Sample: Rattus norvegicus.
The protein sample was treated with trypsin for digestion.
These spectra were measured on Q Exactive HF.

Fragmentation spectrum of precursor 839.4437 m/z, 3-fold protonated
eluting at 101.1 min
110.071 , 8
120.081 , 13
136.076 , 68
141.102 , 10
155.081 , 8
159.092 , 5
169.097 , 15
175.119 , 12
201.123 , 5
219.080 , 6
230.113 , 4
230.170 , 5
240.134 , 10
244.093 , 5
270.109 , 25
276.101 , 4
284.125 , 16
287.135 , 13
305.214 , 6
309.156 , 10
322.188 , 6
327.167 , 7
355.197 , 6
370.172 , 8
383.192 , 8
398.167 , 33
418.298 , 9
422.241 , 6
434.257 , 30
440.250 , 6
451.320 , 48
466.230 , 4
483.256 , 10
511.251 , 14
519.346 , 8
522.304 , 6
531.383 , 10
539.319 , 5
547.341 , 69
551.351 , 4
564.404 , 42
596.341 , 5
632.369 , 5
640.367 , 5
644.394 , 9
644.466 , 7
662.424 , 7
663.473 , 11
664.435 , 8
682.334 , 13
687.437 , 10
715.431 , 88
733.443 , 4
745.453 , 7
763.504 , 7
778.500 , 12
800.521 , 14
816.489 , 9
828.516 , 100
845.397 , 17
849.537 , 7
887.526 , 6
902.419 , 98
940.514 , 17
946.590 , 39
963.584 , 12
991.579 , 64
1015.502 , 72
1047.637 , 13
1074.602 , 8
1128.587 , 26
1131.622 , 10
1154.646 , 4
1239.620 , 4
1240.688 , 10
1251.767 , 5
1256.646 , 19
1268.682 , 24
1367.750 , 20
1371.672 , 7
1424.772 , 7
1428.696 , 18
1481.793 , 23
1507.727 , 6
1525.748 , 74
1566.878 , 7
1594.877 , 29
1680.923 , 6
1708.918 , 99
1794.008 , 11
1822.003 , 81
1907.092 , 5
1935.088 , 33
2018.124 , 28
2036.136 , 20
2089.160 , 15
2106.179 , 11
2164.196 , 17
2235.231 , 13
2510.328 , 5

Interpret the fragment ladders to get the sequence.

A precursor at m/z 839.4437 with charge 3+ means a neutral mass of 2515.309 Da.

y ladder, read from the C-terminal end, beginning with water plus a proton (19.018):
y1 175.119: +156.101 = R
y2 322.188: +147.069 = F
y4 522.304: +200.116 = a gap that could be L/I + S, or T + V
y5 682.334: +160.030 = C(+57.02)
y6 845.397: +163.063 = Y
y7 902.419: +57.022 = G
y8 1015.502: +113.083 = L/I
y9 1128.587: +113.085 = L/I
y10 1256.646: +128.059 = Q
y11 1371.672: +115.026 = D
y12 1428.696: +57.024 = G
y13 1525.748: +97.052 = P
Delta mass, final y ion to intact peptide (MH+): 990.57 = residues not identified by this step

From the N-terminus, the b series, with one proton (1.007) as its origin:
b1 434.257: +433.250 = E with the terminal +304.21
b2 547.341: +113.084 = L/I
b3 644.394: +97.053 = P
b4 715.431: +71.037 = A
b5 828.516: +113.085 = L/I
b6 991.579: +163.063 = Y

That gives (tmtpro)-ELPALYPGDQLLGYC(cam)<200.116>FR; these steps do not settle the rest. Read L as L or I.

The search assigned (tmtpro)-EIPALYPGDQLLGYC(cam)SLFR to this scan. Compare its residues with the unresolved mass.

200.116: SL, 200.116 by calculation
The whole peptide comes to 2515.311 Da, against 2515.309 measured.

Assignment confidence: confident, 99%
Matched peaks:
* 828.516 = b5
* 902.419 = y7
* 715.431 = b4
* 1525.748 = y13
* 1015.502 = y8
* 547.341 = b2
* 136.076 = imm. Y
* 991.579 = b6
* 398.167 = internal-PGDQ
* 434.257 = b1
* 1128.587 = y9
* 270.109 = internal-PGD
* 1256.646 = y10
* 1428.696 = y12
* 845.397 = y6
* 169.097 = internal-PA
* 800.521 = a5
* 511.251 = internal-PGDQL
* 682.334 = y5
* 120.081 = imm. F
* 963.584 = a6
* 175.119 = y1
* 141.102 = internal-PA-CO
* 687.437 = a4
* 644.394 = b3
* 519.346 = a2
* 155.081 = internal-PG
* 1371.672 = y11
* 1507.727 = y13-H2O
* 322.188 = y2
* 305.214 = cleaved tag
* 522.304 = y4
* 244.093 = internal-DQ
* 201.123 = internal-SL
* 1239.620 = y10-NH3